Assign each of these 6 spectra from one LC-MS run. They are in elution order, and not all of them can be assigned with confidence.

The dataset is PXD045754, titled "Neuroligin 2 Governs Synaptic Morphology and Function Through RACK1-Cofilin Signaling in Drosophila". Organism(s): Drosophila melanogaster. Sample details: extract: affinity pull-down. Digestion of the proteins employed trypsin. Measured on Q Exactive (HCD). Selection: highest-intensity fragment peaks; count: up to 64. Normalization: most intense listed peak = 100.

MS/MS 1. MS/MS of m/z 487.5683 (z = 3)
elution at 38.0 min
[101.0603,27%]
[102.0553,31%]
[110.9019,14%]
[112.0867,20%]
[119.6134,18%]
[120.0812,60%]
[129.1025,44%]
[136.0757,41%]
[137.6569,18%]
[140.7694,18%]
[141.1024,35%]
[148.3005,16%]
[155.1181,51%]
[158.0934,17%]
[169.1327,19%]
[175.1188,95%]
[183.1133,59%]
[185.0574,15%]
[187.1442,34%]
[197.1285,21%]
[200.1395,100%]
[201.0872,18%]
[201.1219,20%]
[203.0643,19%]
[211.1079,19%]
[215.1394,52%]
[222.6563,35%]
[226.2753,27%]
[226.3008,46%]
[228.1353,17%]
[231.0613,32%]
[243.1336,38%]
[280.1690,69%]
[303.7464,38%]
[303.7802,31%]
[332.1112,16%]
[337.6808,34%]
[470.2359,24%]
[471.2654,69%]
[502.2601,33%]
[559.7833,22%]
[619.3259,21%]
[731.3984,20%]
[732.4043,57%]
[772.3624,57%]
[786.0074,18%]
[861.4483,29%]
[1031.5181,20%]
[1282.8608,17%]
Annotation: imm R-NH3 112.0867, y(1)-NH3 158.0934, y(1) 175.1188, a(2) 200.1395, b(2)-NH3 211.1079, y(3)^2+ 222.6563, b(2) 228.1353, y(4)^2+ 280.1690, int. DDT 332.1112, y(5)^2+ 337.6808, y(8)^2+ 502.2601, y(9)^2+ 559.7833, y(6)-NH3 772.3624
First choice: NLDDTIDDDRLR
Confidence in the match: 0.90
Runners-up: none found
Modified residues: none; Calculated monoisotopic mass: 1459.6903 Da; Intensity explained: 32%

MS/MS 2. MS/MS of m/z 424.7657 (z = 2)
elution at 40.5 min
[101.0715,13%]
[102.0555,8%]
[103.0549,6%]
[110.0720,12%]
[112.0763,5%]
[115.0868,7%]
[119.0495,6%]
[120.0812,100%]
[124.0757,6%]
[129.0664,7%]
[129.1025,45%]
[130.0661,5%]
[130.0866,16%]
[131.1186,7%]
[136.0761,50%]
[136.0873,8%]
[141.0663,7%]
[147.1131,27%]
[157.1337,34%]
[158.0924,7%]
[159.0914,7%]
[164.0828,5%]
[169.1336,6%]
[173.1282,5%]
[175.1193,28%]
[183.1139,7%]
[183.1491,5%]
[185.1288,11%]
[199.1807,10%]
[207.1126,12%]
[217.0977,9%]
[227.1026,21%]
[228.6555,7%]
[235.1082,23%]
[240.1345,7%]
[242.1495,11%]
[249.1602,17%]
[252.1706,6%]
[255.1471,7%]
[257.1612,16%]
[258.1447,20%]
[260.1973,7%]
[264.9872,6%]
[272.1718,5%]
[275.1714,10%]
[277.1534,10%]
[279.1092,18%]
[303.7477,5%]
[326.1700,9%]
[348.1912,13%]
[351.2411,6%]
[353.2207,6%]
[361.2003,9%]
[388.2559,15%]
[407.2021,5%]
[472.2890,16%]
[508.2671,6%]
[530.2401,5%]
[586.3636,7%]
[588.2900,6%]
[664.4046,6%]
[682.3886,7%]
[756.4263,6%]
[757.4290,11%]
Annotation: imm Q 101.0715, y(1)-H2O 129.1025, y(1)-NH3 130.0866, imm Y 136.0761, y(1) 147.1131, a(2) 157.1337, b(2) 185.1288, y(2)-H2O 257.1612, y(2)-NH3 258.1447, y(2) 275.1714, b(3) 348.1912, y(3) 388.2559, y(5) 664.4046
First choice: LAYILQK
Confidence in the match: 0.65
Runners-up: something unlisted, 0.35

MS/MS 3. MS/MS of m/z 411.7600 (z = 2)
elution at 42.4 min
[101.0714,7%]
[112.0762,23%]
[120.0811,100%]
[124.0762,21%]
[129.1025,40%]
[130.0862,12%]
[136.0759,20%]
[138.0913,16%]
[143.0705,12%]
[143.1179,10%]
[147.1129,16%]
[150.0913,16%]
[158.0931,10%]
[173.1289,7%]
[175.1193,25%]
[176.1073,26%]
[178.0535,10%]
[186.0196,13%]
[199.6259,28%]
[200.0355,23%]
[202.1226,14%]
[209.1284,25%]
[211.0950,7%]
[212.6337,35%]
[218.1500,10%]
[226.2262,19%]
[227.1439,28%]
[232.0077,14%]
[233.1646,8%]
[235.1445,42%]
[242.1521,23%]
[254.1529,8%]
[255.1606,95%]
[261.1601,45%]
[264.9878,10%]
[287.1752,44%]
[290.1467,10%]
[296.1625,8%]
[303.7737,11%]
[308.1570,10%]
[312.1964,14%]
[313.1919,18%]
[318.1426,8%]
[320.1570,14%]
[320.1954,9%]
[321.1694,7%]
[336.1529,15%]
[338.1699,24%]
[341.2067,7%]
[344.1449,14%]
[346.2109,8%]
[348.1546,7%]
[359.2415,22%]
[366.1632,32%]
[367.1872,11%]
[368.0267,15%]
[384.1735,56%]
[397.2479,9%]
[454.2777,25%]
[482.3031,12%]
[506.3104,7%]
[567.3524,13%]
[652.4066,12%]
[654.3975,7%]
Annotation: none
First choice: not identified

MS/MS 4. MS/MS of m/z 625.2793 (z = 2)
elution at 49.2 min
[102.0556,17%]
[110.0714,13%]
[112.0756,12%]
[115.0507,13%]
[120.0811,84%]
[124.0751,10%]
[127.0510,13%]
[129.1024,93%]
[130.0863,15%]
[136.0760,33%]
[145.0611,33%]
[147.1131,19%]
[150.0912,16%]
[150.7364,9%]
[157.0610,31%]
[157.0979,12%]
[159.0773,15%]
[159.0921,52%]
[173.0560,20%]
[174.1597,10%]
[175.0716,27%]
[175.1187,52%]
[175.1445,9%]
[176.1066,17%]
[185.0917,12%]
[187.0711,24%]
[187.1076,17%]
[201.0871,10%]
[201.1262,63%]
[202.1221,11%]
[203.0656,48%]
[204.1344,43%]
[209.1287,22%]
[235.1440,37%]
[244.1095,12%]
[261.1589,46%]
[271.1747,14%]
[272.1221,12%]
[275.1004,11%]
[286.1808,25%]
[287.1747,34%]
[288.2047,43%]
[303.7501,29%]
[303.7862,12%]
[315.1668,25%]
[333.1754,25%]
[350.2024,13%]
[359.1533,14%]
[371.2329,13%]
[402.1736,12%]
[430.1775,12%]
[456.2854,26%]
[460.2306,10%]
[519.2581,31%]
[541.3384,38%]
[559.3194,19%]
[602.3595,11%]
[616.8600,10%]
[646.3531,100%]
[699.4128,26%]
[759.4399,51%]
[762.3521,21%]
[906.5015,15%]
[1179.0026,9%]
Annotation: imm E 102.0556, y(1)-H2O 129.1024, y(1)-NH3 130.0863, y(1) 147.1131, imm W 159.0921, a(2) 175.0716, y(2)-NH3 187.1076, b(2) 203.0656, y(2) 204.1344, int. DVG 272.1221, y(3)-H2O 315.1668, y(3) 333.1754, b(4) 359.1533, y(4) 519.2581, y(6) 762.3521
First choice: SDVGEGWWEGK
Confidence in the match: 0.95
Runners-up: none found
Modified residues: none; Calculated monoisotopic mass: 1248.5411 Da; Intensity explained: 28%

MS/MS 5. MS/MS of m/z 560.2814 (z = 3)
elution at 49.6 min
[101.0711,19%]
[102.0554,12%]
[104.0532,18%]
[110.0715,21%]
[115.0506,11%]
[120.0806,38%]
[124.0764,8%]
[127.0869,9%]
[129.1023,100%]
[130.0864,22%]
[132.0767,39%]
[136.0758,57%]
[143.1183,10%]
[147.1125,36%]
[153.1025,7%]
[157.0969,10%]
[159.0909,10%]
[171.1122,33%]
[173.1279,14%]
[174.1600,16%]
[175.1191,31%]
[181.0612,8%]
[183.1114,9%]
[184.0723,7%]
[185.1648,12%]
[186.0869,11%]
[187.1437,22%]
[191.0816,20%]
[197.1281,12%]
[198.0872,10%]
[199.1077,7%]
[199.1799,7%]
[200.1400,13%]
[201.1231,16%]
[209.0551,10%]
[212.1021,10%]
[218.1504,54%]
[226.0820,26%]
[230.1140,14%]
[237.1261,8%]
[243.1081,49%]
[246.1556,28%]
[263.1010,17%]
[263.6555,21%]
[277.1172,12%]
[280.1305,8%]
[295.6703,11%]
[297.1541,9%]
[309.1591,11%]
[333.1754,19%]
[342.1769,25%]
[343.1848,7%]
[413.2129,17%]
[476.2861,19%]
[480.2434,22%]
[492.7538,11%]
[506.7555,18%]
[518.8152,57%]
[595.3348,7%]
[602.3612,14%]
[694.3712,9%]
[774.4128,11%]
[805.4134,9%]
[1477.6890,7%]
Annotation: imm Q 101.0711, imm M 104.0532, imm F 120.0806, y(1)-H2O 129.1023, y(1)-NH3 130.0864, y(1) 147.1125, y(2)-H2O 200.1400, y(2)-NH3 201.1231, y(2) 218.1504, b(2)-NH3 226.0820, b(2) 243.1081, y(3) 333.1754, b(3) 342.1769, b(4) 413.2129, y(4) 480.2434, y(6) 694.3712, y(7)-NH3 805.4134
First choice: NQVAMNPTQTIFDAK as its M+1 isotope
Confidence in the match: 0.90
Runners-up: none found
Modified residues: none; Calculated monoisotopic mass: 1676.8192 Da; Intensity explained: 40%

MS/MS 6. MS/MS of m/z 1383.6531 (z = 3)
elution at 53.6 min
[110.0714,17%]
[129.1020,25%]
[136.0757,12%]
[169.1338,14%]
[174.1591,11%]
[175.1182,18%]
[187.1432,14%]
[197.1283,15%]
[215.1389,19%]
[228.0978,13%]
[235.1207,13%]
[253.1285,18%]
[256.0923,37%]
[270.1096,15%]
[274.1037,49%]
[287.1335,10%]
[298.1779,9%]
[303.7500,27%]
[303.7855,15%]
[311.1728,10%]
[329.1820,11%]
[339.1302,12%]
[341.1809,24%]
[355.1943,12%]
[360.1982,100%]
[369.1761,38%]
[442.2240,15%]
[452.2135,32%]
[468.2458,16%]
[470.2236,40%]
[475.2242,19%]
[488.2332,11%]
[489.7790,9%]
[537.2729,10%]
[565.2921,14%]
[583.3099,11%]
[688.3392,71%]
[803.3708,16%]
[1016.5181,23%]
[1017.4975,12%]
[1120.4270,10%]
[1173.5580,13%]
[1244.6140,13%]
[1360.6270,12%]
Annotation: none
First choice: unidentified